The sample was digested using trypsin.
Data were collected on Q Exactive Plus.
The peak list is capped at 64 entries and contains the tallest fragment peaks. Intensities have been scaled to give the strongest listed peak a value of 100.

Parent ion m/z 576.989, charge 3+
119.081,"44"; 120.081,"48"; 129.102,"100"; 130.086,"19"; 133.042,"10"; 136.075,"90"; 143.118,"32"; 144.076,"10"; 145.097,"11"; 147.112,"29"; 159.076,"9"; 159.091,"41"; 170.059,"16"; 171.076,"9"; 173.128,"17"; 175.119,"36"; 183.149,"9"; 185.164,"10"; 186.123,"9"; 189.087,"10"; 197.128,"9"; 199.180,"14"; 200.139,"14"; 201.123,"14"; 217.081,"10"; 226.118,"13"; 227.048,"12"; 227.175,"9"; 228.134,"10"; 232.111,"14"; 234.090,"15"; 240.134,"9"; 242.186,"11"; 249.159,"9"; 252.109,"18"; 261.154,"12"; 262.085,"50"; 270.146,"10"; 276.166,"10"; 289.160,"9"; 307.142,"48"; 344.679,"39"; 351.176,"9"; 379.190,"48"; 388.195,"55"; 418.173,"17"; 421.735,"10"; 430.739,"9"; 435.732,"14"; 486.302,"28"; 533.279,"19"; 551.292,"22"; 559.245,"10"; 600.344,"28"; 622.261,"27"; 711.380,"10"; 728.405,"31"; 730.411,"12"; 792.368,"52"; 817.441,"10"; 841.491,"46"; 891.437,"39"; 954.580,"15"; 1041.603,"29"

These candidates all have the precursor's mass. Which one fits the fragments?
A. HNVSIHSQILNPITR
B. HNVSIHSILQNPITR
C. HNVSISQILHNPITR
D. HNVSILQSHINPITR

Option B.

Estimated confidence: 99%
Explained peaks:
175.119: y1
186.123: y3-H2O 2+
252.109: b2
276.166: y2
344.679: b6 2+
351.176: b3
379.190: b7-H2O 2+
388.195: b7 2+
435.732: b8-H2O 2+
486.302: y4
533.279: b5-H2O
551.292: b5
600.344: y5
711.380: y6-NH3
728.405: y6
841.491: y7
954.580: y8
1041.603: y9
Likely co-fragmented peptide: TC(cam)VGIWEC(cam)K/2 at m/z 576.76, with y1 147.112, b2 262.085, y2 307.142, b4 418.173, y4 622.261, y6 792.368, y7 891.437